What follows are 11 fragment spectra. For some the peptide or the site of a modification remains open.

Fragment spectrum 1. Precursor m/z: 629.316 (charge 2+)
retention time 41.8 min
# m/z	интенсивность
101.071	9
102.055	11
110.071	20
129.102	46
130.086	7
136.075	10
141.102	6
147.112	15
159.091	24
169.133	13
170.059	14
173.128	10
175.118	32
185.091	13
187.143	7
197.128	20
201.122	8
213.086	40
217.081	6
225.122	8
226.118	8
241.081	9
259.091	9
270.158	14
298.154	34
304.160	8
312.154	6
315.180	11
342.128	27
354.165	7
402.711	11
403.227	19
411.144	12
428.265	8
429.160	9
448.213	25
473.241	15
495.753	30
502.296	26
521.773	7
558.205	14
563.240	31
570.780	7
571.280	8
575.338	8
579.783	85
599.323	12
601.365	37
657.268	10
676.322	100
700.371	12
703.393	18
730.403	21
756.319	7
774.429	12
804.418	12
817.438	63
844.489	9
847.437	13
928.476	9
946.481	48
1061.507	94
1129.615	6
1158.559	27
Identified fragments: none made
Peptide matches: unknown

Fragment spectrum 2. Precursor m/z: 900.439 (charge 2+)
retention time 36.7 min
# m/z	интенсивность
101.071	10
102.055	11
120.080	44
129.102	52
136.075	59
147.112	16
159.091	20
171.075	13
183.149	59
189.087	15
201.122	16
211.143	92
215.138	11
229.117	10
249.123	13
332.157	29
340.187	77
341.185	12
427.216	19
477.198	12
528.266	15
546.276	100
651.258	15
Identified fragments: none made
Peptide matches: unidentified

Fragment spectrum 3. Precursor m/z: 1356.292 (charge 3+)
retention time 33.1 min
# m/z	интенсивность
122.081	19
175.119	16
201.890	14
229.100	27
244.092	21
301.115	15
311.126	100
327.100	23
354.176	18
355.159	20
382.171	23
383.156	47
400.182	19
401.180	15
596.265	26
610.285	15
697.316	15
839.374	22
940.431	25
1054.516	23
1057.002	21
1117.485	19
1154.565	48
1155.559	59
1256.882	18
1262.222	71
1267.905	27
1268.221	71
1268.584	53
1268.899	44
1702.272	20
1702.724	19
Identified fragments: none made
Peptide matches: no peptide assigned

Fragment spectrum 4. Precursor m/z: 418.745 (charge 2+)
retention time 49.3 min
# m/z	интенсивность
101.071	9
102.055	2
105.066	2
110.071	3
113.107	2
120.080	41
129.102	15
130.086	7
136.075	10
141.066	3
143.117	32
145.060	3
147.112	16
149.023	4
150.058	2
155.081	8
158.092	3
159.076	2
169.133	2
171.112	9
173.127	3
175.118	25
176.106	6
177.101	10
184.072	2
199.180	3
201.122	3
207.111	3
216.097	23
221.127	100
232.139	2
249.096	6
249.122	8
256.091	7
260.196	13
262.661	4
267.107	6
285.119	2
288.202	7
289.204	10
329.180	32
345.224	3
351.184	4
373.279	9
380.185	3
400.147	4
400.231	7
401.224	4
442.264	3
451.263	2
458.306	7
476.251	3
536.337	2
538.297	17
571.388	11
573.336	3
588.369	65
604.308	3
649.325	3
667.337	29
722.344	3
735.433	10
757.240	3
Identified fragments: 101.07 (immonium Q), 120.08 (immonium F), 129.10 (y1-H2O), 130.09 (y1-NH3), 147.11 (y1), 216.10 (int SQ), 221.13 (a2), 249.12 (b2), 260.20 (y2), 329.18 (int SQL), 373.28 (y3), 442.26 (int SQLI), 476.25 (int FSQL), 588.37 (y5), 735.43 (y6)
Peptide matches:
1. TFSQLIK [80%]
2. something unlisted [20%]

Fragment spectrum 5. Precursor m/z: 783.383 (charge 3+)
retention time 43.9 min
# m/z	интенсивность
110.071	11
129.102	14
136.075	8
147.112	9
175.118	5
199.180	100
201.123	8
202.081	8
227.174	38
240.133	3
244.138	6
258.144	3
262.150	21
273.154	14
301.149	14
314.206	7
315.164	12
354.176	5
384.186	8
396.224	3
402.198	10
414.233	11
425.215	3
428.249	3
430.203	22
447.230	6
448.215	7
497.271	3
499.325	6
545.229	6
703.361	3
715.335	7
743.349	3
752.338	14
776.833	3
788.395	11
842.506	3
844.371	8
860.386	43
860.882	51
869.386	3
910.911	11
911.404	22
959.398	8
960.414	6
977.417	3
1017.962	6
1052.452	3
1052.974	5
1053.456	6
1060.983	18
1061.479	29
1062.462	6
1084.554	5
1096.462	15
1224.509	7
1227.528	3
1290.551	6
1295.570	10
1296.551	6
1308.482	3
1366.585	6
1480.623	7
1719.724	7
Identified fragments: none made
Peptide matches: unknown

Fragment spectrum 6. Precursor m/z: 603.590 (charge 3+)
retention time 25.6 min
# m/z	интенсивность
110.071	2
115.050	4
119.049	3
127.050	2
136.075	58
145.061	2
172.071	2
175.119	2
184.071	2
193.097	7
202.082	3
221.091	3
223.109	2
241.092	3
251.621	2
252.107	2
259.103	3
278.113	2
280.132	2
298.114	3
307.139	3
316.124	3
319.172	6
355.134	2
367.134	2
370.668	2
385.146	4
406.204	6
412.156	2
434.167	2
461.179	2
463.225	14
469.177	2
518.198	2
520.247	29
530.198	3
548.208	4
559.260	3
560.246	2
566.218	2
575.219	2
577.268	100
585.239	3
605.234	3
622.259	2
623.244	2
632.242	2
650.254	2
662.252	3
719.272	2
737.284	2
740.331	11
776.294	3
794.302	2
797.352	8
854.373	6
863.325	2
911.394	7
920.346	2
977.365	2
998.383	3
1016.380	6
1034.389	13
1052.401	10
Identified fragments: 110.07 (immonium H), 136.08 (immonium Y), 175.12 (y1), 184.07 (int GSG-H2O), 202.08 (int GSG), 223.11 (y5-H2O^2+), 319.17 (y3), 406.20 (y4), 463.23 (y5), 737.28 (b16-NH3^2+)
Peptide matches:
1. HGSSSGSSSSYGQHGSGSR [65%]
2. something unlisted [35%]

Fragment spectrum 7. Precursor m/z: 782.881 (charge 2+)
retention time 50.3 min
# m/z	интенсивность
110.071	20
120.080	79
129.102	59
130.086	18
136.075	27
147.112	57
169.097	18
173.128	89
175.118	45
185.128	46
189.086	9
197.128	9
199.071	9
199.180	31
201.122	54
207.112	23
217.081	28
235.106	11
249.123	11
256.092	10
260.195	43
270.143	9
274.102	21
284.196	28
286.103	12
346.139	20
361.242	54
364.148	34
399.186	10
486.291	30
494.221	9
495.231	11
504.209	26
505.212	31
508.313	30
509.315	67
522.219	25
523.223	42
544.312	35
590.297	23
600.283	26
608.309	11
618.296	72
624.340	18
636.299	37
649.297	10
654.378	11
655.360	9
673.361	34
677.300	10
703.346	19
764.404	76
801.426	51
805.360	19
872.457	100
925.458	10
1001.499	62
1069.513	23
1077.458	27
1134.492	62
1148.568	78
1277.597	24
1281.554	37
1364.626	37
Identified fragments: 120.08 (immonium F), 173.13 (a2), 175.12 (y1), 201.12 (b2), 270.14 (b3-H2O), 346.14 (int SEF-H2O), 364.15 (int SEF), 399.19 (b4-H2O), 544.31 (y4), 655.36 (y5-H2O), 673.36 (y5), 801.43 (y6), 872.46 (y7), 1001.50 (y8), 1148.57 (y9), 1277.60 (y10), 1364.63 (y11)
Peptide matches:
1. SISEFEAQEQQLR [99%]
PTMs: none
Order taken from the database: S1-I2, Q10-L12

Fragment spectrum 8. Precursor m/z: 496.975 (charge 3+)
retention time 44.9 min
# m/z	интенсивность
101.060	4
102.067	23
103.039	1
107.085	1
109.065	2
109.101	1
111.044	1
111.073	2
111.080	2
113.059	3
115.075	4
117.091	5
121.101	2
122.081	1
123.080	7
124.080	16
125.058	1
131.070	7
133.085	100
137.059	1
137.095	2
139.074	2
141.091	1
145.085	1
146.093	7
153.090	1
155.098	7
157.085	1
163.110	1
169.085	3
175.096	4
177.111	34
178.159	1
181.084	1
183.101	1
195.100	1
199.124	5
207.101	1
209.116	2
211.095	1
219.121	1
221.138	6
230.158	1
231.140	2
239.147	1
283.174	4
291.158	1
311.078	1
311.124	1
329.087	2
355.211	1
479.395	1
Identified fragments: none made
Peptide matches: no peptide assigned

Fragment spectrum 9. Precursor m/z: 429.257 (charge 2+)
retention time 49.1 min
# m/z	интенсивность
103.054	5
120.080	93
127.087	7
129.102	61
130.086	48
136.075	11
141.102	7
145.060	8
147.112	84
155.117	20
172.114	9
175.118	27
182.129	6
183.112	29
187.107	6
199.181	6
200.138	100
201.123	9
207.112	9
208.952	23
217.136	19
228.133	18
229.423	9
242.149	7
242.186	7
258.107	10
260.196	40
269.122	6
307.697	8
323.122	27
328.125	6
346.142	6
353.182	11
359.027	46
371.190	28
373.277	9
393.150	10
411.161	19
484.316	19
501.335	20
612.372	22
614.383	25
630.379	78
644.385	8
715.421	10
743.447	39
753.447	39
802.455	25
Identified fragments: 129.10 (y1-H2O), 130.09 (y1-NH3), 147.11 (y1), 200.14 (a2), 228.13 (b2), 242.19 (y2-H2O), 260.20 (y2), 353.18 (int LEQ-H2O), 371.19 (int LEQ), 373.28 (y3), 484.32 (y4-NH3), 501.34 (y4), 612.37 (y5-H2O), 630.38 (y5)
Peptide matches:
1. NLEQIIK [95%]
PTMs: none
Order taken from the database: N1-L2

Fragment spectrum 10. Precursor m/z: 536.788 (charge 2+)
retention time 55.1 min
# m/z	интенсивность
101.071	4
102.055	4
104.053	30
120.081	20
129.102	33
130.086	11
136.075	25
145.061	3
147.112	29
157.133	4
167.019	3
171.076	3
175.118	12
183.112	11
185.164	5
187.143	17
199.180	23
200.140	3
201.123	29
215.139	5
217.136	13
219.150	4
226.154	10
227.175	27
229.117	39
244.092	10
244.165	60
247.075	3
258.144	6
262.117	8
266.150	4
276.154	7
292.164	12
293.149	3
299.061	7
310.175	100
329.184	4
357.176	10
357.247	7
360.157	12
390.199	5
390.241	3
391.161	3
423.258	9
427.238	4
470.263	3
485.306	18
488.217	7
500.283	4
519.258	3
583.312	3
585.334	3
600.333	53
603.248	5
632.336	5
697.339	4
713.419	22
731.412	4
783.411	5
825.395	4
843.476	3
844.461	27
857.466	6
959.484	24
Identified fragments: none made
Peptide matches: unidentified

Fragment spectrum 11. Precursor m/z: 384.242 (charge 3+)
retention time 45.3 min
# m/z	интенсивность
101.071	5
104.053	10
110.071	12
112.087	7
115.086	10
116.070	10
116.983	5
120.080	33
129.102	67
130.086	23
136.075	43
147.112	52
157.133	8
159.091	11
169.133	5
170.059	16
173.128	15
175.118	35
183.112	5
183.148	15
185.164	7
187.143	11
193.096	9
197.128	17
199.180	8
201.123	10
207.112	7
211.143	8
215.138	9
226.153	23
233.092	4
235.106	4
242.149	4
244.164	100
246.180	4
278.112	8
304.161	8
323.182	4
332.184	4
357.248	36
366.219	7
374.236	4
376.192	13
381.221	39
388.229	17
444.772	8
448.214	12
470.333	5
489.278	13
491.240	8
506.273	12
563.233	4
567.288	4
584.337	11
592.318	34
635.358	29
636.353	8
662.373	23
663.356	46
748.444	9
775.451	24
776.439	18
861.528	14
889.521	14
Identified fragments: none made
Peptide matches: not identified

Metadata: Source organism: Vibrio cholerae O1 biovar El Tor str. N16961. Co-immunoprecipitation proteomics to identify proteins binding the small protein VcdP in Vibrio cholerae. Wild-type cells carrying an empty vector control or a SPA-tagged VcdP over-expression plasmid were pulled down with anti-FLAG antibody, in three replicates each. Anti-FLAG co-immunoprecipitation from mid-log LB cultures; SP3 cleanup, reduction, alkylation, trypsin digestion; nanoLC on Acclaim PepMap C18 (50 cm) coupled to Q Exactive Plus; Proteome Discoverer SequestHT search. Sample details: material: cell lysate immunoprecipitate; genotype: wild type with SPA-tagged vcdP over-expression plasmid; treatment: anti-FLAG pull-down; medium: LB; time: mid-log phase. The proteins were cleaved with trypsin. Acquisition: HCD on Q Exactive Plus.